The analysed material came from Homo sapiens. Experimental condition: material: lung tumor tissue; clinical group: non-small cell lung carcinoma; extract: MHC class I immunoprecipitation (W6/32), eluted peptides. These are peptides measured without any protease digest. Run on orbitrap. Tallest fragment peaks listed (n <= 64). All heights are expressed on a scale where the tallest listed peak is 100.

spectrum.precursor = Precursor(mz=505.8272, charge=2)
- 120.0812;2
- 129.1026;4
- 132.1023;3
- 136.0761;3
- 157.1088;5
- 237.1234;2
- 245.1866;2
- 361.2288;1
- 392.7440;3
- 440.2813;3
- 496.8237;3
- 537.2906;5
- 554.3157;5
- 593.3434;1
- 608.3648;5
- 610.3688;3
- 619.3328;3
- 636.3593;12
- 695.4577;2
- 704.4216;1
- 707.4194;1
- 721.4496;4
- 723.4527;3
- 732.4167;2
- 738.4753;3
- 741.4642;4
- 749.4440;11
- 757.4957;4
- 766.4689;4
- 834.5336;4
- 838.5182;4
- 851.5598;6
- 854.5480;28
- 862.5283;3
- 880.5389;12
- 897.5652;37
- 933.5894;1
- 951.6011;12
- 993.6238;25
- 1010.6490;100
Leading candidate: RPGSRVLLL
How sure: almost certain, 99%
Mods: none | Monoisotopic mass: 1009.6396 Da | Species: Homo sapiens | Measured neutral mass: 1009.640 Da | Order taken from the database: G3-R5, V6-L7
Assigned peaks:
- 120.0812;2 = ?
- 129.1026;4 = ?
- 132.1023;3 = y1
- 136.0761;3 = ?
- 157.1088;5 = ?
- 237.1234;2 = ?
- 245.1866;2 = y2
- 361.2288;1 = ?
- 392.7440;3 = ?
- 440.2813;3 = b8^2+
- 496.8237;3 = parent-H2O^2+
- 537.2906;5 = b5-NH3
- 554.3157;5 = b5
- 593.3434;1 = ?
- 608.3648;5 = ?
- 610.3688;3 = internal PGSRVL
- 619.3328;3 = ?
- 636.3593;12 = b6-NH3
- 695.4577;2 = ?
- 704.4216;1 = ?
- 707.4194;1 = ?
- 721.4496;4 = ?
- 723.4527;3 = ?
- 732.4167;2 = ?
- 738.4753;3 = a7
- 741.4642;4 = ?
- 749.4440;11 = b7-NH3
- 757.4957;4 = y7
- 766.4689;4 = b7
- 834.5336;4 = ?
- 838.5182;4 = ?
- 851.5598;6 = ?
- 854.5480;28 = y8
- 862.5283;3 = b8-NH3
- 880.5389;12 = ?
- 897.5652;37 = ?
- 933.5894;1 = ?
- 951.6011;12 = ?
- 993.6238;25 = ?
- 1010.6490;100 = parent